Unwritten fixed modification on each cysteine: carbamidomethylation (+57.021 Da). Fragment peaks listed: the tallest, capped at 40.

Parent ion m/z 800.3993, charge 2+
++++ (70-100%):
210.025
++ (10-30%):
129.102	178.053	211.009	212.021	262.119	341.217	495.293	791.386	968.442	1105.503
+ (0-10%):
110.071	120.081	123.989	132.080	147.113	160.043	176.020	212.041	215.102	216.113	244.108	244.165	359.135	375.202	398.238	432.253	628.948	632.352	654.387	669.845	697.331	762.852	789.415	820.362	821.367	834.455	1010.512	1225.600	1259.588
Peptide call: FNLSQQIDHPGPPK, carrying a sodium ion in place of a proton (+21.982 Da) at an undetermined site
Chance of being right: 0.90
Marked peaks: [(110.07, "imm(H)"), (120.08, "imm(F)"), (129.10, "y1-H2O"), (147.11, "y1"), (244.11, "b2-H2O"), (244.17, "y2"), (262.12, "b2"), (341.22, "y3"), (375.20, "b3"), (398.24, "y4"), (495.29, "y5"), (632.35, "y6"), (669.85, "y12++"), (791.39, "precursor-H2O++"), (968.44, "b8"), (1010.51, "y9"), (1105.50, "b9"), (1225.60, "y11"), (1259.59, "b11")]

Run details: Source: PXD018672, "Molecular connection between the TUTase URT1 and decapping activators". The sample material stems from Arabidopsis thaliana. Cleaved with trypsin.